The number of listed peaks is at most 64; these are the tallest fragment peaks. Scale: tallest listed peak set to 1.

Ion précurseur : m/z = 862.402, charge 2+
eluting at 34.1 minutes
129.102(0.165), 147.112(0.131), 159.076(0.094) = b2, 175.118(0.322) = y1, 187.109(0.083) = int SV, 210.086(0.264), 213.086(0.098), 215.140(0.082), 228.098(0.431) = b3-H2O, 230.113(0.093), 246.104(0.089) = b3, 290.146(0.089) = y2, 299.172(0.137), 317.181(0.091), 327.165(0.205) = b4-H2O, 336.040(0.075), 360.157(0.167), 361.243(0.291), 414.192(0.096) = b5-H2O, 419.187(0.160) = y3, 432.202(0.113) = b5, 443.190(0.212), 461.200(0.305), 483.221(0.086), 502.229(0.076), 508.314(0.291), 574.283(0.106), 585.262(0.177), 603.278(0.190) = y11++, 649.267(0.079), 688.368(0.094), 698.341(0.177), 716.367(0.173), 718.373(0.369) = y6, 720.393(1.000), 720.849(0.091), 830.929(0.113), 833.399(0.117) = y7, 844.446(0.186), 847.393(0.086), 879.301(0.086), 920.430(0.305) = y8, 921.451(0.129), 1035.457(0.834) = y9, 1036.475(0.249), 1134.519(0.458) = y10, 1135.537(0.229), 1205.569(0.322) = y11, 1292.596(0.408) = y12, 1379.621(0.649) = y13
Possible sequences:
* ASSVSSAVDSDSLVEDR 0.99
Mods: none
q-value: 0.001
Observed mass: 1722.789 Da

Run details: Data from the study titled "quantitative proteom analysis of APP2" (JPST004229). The sample analysed here came from Arabidopsis thaliana. Protease: trypsin. Fragmentation by HCD; spectra measured on Orbitrap Exploris 480.